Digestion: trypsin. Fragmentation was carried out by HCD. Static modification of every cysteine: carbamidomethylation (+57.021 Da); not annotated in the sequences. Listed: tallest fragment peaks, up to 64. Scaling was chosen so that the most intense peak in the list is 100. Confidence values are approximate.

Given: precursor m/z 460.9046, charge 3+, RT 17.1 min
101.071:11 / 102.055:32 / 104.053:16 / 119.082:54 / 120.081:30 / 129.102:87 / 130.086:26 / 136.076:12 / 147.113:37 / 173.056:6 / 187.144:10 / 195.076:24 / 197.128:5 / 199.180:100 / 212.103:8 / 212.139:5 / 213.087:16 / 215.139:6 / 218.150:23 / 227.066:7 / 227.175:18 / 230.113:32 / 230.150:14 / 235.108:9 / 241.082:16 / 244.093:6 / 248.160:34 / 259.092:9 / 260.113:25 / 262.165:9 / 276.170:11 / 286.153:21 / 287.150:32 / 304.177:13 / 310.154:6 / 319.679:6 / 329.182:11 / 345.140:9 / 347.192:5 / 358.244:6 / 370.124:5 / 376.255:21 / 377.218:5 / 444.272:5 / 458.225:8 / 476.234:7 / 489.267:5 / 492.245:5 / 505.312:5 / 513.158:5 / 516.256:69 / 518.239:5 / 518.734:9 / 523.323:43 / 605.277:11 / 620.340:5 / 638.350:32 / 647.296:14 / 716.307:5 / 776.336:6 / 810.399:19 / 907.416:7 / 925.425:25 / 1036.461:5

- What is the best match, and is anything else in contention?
  1. IITQDGDN(deam)FKTK | 99%

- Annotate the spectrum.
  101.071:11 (Imm-Q) / 102.055:32 (none) / 104.053:16 (none) / 119.082:54 (none) / 120.081:30 (Imm-F) / 129.102:87 (y1-H2O) / 130.086:26 (y1-NH3) / 136.076:12 (none) / 147.113:37 (y1) / 173.056:6 (int. DG) / 187.144:10 (int. IT-CO) / 195.076:24 (none) / 197.128:5 (int. IT-H2O) / 199.180:100 (a2) / 212.103:8 (int. TQ-H2O) / 212.139:5 (none) / 213.087:16 (none) / 215.139:6 (int. IT) / 218.150:23 (none) / 227.066:7 (none) / 227.175:18 (b2) / 230.113:32 (int. TQ) / 230.150:14 (y2-H2O) / 235.108:9 (none) / 241.082:16 (none) / 244.093:6 (int. QD) / 248.160:34 (y2) / 259.092:9 (none) / 260.113:25 (none) / 262.165:9 (y4²⁺) / 276.170:11 (int. FK) / 286.153:21 (none) / 287.150:32 (none) / 304.177:13 (none) / 310.154:6 (none) / 319.679:6 (y5²⁺) / 329.182:11 (none) / 345.140:9 (int. TQD) / 347.192:5 (none) / 358.244:6 (y3-H2O) / 370.124:5 (none) / 376.255:21 (y3) / 377.218:5 (int. FKT) / 444.272:5 (none) / 458.225:8 (int. ITQD) / 476.234:7 (none) / 489.267:5 (none) / 492.245:5 (int. N(deam)FKT) / 505.312:5 (y4-H2O) / 513.158:5 (none) / 516.256:69 (none) / 518.239:5 (y9-H2O²⁺) / 518.734:9 (y9-NH3²⁺) / 523.323:43 (y4) / 605.277:11 (none) / 620.340:5 (y5-H2O) / 638.350:32 (y5) / 647.296:14 (none) / 716.307:5 (none) / 776.336:6 (none) / 810.399:19 (y7) / 907.416:7 (y8-H2O) / 925.425:25 (y8) / 1036.461:5 (y9-NH3)